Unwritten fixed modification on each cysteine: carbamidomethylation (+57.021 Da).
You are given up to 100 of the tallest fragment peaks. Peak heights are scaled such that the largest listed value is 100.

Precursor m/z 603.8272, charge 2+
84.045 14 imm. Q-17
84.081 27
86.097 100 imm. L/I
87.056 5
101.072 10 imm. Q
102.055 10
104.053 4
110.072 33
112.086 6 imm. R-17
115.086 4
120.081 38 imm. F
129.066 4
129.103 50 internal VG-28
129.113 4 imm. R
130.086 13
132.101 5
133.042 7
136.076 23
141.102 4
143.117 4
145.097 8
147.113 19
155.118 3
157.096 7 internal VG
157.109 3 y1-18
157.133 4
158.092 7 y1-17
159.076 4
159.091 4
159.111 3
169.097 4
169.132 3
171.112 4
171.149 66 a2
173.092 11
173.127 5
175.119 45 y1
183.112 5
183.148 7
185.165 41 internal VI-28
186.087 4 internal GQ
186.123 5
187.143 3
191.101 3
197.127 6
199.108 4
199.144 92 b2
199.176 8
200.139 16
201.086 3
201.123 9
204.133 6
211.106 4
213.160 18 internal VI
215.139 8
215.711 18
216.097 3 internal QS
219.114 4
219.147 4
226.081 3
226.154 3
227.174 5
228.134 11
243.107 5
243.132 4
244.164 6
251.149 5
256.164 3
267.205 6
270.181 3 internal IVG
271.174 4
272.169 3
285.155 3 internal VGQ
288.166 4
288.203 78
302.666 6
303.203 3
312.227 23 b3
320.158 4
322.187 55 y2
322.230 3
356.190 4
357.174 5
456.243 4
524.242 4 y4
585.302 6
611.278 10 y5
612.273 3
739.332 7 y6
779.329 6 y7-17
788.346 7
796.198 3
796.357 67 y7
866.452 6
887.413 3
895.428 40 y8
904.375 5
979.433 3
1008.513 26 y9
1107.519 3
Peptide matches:
  VVIVGQSSDFR	confident, 99%
Molecular formula: C53H87N15O17
Mass error: -0.5 ppm
Bonds covered: 8 of 10
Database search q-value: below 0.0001
Organism: Echinococcus multilocularis

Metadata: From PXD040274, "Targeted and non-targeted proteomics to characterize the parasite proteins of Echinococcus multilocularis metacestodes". Biological source: Echinococcus multilocularis. The sample: material: metacestode vesicle tissue; method: nanoLC C18, Q Exactive, data-dependent label-free. The enzyme used for digestion was trypsin. Fragmentation mode: HCD.